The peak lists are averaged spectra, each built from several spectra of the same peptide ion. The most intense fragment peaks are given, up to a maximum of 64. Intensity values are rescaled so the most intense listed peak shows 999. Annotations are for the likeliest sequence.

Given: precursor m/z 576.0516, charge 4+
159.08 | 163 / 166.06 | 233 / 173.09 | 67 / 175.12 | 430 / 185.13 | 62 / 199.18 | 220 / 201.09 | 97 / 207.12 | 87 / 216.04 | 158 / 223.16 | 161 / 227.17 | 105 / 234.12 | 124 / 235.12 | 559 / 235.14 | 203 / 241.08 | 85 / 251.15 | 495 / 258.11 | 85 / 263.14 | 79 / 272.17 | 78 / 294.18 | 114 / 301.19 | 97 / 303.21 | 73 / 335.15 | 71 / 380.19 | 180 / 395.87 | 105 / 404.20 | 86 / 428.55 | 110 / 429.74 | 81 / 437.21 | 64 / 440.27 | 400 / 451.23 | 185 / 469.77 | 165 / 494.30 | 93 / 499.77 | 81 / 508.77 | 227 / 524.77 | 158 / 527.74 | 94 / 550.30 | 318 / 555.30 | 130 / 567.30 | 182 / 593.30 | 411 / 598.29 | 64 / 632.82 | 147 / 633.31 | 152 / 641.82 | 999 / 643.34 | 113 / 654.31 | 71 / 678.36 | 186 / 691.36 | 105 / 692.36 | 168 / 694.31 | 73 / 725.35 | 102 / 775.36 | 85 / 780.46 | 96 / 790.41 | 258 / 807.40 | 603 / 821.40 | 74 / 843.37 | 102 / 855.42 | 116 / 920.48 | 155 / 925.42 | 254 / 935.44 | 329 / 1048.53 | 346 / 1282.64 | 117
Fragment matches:
* 173.09 = int. EA-CO
* 175.12 = y(1)
* 201.09 = int. EA
* 207.12 = int. PH-CO
* 223.16 = a(2)
* 235.12 = int. PH
* 251.15 = b(2)
* 258.11 = int. QE
* 303.21 = y(2)
* 380.19 = b(3)
* 395.87 = y(9)(3+)
* 404.20 = b(7)(2+)
* 437.21 = int. HEAV
* 440.27 = y(3)
* 451.23 = b(4)
* 524.77 = y(8)(2+)
* 550.30 = b(5)
* 555.30 = y(4)
* 593.30 = y(9)(2+)
* 632.82 = y(10)-H2O(2+)
* 633.31 = y(10)-NH3(2+)
* 641.82 = y(10)(2+)
* 678.36 = b(6)
* 691.36 = y(11)(2+)
* 692.36 = y(5)
* 807.40 = b(7)
* 821.40 = y(6)
* 920.48 = b(8)
* 935.44 = y(7)
* 1048.53 = y(8)
* 1282.64 = y(10)
Candidates:
1. LHEAVQEIVPHLNEHDHKR [99%]
Modified residues: none
Molecular formula: C100H157N33O30
Theoretical neutral mass: 2300.1774 Da
Bonds covered: 17 of 18
Source protein: Uncharacterized protein YdhS (ydhS, P77148)
Residues: 356-374
Taxon: Escherichia coli

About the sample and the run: Sample from Escherichia coli. The technique used to fragment the peptides was HCD.